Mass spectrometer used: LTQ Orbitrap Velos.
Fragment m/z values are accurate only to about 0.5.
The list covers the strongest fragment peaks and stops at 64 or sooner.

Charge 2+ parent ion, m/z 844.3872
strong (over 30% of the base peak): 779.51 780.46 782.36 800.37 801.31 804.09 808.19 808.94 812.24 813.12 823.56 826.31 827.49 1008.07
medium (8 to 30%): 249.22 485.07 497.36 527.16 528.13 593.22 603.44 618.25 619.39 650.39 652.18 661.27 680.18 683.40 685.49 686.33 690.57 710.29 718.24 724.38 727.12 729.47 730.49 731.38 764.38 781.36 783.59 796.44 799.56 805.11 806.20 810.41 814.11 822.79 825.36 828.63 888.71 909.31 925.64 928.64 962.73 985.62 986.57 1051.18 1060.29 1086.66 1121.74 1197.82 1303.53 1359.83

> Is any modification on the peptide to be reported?
Yes. To report: oxidation on M12 and oxidation on M14.

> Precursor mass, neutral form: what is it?
1686.760 Da; that is (m/z − 1.00728) times 2.

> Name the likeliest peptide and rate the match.
ASINESTGKPQM(ox)VM(ox)Y (confidence 0.95)

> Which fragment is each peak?
ion	m/z
y6	800.37
y7	928.64
y9	1086.66
y14^2+	808.94
b13	1359.83
y6-H2O	782.36
b5-H2O	497.36
b10 or y8	985.62
y6 13C	801.31

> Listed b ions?
b13.